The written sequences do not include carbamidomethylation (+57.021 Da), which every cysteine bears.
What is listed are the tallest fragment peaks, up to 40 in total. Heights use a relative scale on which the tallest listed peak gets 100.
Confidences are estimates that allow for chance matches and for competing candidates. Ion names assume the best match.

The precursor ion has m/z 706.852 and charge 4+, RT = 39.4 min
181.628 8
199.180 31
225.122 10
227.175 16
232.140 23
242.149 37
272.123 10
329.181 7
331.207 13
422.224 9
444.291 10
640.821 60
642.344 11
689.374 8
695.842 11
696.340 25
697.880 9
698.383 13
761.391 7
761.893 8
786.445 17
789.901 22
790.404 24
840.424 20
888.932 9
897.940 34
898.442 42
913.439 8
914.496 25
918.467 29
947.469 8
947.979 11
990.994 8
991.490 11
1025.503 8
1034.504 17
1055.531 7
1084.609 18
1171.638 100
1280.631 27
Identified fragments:
y11²⁺: 640.821
y16²⁺ M+1: 898.442
y16²⁺: 897.940
a2: 199.180
y8: 918.467
y11: 1280.631
y12-NH3²⁺: 696.340
y14²⁺ M+1: 790.404
y14²⁺: 789.901
y15²⁺: 840.424
y19²⁺: 1034.504
b2: 227.175
y18²⁺ M+1: 991.490
y12-H2O²⁺: 695.842
y17²⁺ M+1: 947.979
int(GVD): 272.123
y4: 422.224
y16-H2O²⁺: 888.932
b9-H2O: 913.439
y18²⁺: 990.994
y17²⁺: 947.469
y13²⁺ M+1: 761.893
y19-H2O²⁺: 1025.503
y9: 1055.531
y13²⁺: 761.391
Proposed peptide: LLGVDMQSSVDTGLQPQHPHYVSTSK [90%]
Monoisotopic mass: 2823.3861 Da
Matched intensity: 60%
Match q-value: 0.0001
Protein match: Nucleoporin POM34 (POM34, Q12445)
Location: 167-192
Taxon: Saccharomyces cerevisiae
Residues the ladder does not order: G3-Q7, L14-Q15, P16-Q17, P19-V22, S23-K26
Probable second peptide in the scan: IQSGLQDNLLVGR (2+, m/z 706.89): y2 232.140, b2 242.149, b3 329.181, y3 331.207, y4 444.291, y7 786.445, y8 914.496, y10 1084.609, y11 1171.638

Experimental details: The sample comes from Saccharomyces cerevisiae. Experimental condition: strain: BY4741; material: isolated vacuoles; genotype: vps35 deletion; time: stationary phase. Digestion protease: trypsin. Data were collected with HCD fragmentation on Orbitrap Eclipse.